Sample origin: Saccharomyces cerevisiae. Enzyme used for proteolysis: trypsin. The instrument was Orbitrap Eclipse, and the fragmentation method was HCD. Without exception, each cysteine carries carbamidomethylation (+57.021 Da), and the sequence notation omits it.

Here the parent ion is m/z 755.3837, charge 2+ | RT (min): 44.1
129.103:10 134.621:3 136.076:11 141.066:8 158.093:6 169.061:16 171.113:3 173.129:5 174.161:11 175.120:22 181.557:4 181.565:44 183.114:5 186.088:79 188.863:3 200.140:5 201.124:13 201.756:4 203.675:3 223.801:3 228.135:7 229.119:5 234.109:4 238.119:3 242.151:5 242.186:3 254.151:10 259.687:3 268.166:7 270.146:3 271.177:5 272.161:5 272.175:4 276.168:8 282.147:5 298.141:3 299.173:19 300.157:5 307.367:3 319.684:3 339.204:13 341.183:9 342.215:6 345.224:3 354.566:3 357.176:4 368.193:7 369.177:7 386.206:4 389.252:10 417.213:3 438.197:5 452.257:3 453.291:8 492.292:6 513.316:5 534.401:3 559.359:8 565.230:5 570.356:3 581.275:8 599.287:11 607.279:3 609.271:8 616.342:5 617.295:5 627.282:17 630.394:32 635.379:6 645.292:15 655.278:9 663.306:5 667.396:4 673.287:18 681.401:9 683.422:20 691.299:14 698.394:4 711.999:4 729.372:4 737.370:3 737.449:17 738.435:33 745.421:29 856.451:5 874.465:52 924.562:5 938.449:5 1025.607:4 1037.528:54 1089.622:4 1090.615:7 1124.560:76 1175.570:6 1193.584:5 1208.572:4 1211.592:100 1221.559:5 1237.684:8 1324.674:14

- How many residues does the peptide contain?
  It contains 13 residues.

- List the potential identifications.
  - ANLSSYEDAK[Acetyl]LTR | 0.99

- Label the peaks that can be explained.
  175.120 = y1, 276.168 = y2, 389.252 = y3, 559.359 = y4, 630.394 = y5, 745.421 = y6, 874.465 = y7, 1037.528 = y8, 1124.560 = y9, 1211.592 = y10, 1324.674 = y11, 186.088 = b2, 299.173 = b3, 386.206 = b4, 856.451 = y7-H2O, 1193.584 = y10-H2O, 169.061 = b2-NH3, 282.147 = b3-NH3, 368.193 = b4-H2O, 369.177 = b4-NH3, 158.093 = a2, 271.177 = a3, 173.129 = internal LS-CO, 183.114 = internal LS-H2O, 200.140 = internal NL-CO, 201.124 = internal LS, 228.135 = internal NL, 242.151 = internal AK[Acetyl], 357.176 = internal DAK[Acetyl], 136.076 = imm(Y)

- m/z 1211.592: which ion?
  The ion y10 gives the peak at m/z 1211.592; it corresponds to the last 10 residues (SSYEDAKLTR), charge 1+.

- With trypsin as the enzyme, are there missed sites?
  No site was missed.